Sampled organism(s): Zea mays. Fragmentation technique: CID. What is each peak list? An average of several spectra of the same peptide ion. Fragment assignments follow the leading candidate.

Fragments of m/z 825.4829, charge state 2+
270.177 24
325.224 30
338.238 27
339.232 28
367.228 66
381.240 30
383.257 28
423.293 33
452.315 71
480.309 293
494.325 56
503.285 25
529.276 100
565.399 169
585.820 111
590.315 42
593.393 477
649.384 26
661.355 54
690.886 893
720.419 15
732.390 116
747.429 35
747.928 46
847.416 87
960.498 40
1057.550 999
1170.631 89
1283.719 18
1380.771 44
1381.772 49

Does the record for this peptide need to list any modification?
No, none.

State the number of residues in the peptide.
Residue count: 17.

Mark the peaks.
270.177 (b3); 339.232 (a4); 367.228 (b4); 381.240 (internal-GIPL); 452.315 (a5); 480.309 (b5); 503.285 (y5); 529.276 (y11^2); 565.399 (a6); 585.820 (y12^2); 590.315 (y6); 593.393 (b6); 649.384 (internal-PLLPLD); 661.355 (y7); 690.886 (y14^2); 732.390 (y8); 747.429 (y15^2); 747.928 (y15^2 13C); 847.416 (y9); 960.498 (y10); 1057.550 (y11); 1170.631 (y12); 1283.719 (y13); 1380.771 (y14); 1381.772 (y14 13C)

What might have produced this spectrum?
  VGIPLLPLDAASGASIR (99%)

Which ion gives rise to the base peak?
What appears at m/z 1057.550 is y11, namely the last 11 residues (PLDAASGASIR), charge 1+.

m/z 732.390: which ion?
It is y8 at m/z 732.390: the last 8 residues (AASGASIR), charge 1+.